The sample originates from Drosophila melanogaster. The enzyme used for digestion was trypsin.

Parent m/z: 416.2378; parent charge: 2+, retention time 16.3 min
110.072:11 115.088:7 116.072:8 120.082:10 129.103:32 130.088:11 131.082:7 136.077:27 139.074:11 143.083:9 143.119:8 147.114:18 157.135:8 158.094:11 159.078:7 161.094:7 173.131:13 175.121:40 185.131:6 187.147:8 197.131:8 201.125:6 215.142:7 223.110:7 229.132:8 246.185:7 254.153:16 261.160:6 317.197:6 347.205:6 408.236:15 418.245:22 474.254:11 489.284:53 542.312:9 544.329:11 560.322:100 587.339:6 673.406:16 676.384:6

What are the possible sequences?
ASIAATAAR - 99%

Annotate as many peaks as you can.
175.121 (y1+); 317.197 (y3+); 418.245 (y4+); 489.284 (y5+); 560.322 (y6+); 673.406 (y7+); 159.078 (b2+); 158.094 (y1-NH3+); 229.132 (y2-NH3+); 542.312 (y6-H2O+); 254.153 (b3-H2O+); 131.082 (a2+); 115.088 (AA-CO internal); 143.083 (AA internal); 157.135 (IA-CO internal); 173.131 (SI-CO internal); 185.131 (IA internal); 201.125 (SI internal)

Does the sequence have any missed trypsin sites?
The peptide contains none.

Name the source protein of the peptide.
RNA helicase (Dmel\CG7878, Q7K4L8), residues 216 to 224.